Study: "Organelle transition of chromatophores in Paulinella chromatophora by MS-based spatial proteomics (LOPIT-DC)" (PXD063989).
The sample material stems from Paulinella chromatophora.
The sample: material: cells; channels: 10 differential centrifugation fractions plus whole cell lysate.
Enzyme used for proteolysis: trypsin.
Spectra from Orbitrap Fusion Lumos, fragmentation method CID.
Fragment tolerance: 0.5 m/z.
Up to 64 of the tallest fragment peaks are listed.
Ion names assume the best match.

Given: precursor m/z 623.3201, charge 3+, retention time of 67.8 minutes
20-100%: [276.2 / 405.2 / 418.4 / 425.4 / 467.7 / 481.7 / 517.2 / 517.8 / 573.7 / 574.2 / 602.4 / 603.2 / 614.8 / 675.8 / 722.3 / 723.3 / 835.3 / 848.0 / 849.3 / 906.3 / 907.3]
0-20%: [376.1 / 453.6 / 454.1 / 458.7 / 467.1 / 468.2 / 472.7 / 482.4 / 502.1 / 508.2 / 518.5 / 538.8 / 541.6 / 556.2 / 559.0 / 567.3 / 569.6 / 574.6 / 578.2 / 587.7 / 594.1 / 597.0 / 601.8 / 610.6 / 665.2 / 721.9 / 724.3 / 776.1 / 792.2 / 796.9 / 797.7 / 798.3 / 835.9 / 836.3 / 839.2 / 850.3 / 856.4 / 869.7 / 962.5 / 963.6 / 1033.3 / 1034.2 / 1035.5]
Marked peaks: y2 276.2, y3 405.2, y5 665.2, y6 722.3, y7 835.3, y7^2 418.4, y8 906.3, y8^2 453.6, y10^2 538.8, b5 792.2, b6 849.3, b7 962.5, b7^2 481.7, b8 1033.3, b8^2 517.2, b9^2 574.2, b10^2 602.4, b11^2 675.8, b13^2 796.9, y6 isotope 723.3, b6 isotope 850.3, y8 isotope 907.3, b7 isotope 963.6, b8 isotope 1034.2
Rank 1: [TMT6plex]-ANETM[Oxidation]GIALGM[Oxidation]IETR
How sure: near certain, 99%
PTMs: a TMT 6/10/11-plex tag on the N-terminus, oxidation on M5 and oxidation on M11; Mass error: +0.1 ppm; Matched intensity: 52%; Bond coverage: 9 of 14; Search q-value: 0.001; From protein: Carboxysome shell peptide (ccmK, A6YIM8); Precursor neutral mass: 1866.938 Da